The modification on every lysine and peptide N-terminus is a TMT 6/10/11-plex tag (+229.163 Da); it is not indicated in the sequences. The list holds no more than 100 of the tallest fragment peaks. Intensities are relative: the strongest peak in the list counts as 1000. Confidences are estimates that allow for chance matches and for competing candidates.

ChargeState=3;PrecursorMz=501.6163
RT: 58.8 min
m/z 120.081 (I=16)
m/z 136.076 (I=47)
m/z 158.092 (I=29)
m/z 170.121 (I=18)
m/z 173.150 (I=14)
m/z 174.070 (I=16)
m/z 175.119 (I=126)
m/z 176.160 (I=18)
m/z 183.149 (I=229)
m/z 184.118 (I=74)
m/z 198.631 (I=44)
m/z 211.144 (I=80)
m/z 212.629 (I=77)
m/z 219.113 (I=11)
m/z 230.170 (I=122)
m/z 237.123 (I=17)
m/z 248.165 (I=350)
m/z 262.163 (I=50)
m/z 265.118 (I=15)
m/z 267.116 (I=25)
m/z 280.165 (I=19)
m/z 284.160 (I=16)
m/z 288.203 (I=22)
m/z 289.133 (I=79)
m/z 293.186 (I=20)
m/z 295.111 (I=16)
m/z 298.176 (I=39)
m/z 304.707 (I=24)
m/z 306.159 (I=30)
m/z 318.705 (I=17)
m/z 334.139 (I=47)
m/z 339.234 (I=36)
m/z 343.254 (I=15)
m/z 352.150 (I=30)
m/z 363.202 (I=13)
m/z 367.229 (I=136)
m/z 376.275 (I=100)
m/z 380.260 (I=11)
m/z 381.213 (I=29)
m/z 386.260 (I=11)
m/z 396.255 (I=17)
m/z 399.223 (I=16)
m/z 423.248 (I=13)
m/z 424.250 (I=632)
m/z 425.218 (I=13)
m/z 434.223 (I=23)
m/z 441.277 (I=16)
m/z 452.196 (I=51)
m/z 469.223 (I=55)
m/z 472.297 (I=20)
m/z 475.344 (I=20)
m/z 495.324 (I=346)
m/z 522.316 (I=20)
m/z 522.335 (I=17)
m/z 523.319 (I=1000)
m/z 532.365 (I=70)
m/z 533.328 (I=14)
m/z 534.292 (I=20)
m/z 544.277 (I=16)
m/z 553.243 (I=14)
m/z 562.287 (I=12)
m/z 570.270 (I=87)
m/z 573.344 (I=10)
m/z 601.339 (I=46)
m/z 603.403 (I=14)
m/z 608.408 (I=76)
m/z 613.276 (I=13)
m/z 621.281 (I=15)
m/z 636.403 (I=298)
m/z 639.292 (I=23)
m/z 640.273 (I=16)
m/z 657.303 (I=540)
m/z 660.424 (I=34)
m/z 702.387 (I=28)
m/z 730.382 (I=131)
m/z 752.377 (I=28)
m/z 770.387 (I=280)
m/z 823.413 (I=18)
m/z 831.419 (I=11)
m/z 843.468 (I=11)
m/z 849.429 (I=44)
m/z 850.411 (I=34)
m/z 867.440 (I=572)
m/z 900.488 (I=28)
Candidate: HGVIPLSTYMR (confident, 99%)
PTMs: only the fixed ones
Elemental formula: C65[13C]4H112N17[15N]O17S
Backbone bonds with an ion: 10 of 10
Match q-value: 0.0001
From protein: Large ribosomal subunit protein eL21 (RpL21, Q9V9M7)
Protein's organism: Drosophila melanogaster
Observed mass: 1501.827 Da
Order taken from the database: none
Explained peaks:
136.076,imm Y
158.092,y1-NH3
175.119,y1
183.149,internal IP-CO
184.118,b1²⁺
211.144,internal IP
212.629,b2²⁺
230.170,tag ion
237.123,internal TY-CO
262.163,b3²⁺
265.118,internal TY
267.116,internal YM-CO
280.165,internal PLS-H2O
289.133,y2-NH3
295.111,internal YM
298.176,internal PLS
306.159,y2
318.705,b4²⁺
334.139,internal STY-H2O
339.234,a1
352.150,internal STY
367.229,b1
396.255,a2
399.223,internal PLST
424.250,b2
425.218,y7-H2O²⁺
434.223,y7²⁺
452.196,y3-NH3
469.223,y3
495.324,a3
523.319,b3
553.243,y4-NH3
562.287,internal PLSTY
570.270,y4
608.408,a4
636.403,b4
639.292,y5-H2O
640.273,y5-NH3
657.303,y5
752.377,y6-H2O
770.387,y6
849.429,y7-H2O
850.411,y7-NH3
867.440,y7
Another precursor seems to contribute: IEEEIGAGVK/3 at m/z 501.63, with y1 376.275, b2 472.297, y2 475.344, y3 532.365, b3 601.339, y4 603.403, y5 660.424, b4 730.382, b5 843.468, b6 900.488

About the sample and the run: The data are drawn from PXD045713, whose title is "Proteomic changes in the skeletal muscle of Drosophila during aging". The sample was sourced from Drosophila melanogaster. The protease here was trypsin. Measured on Orbitrap Fusion (HCD).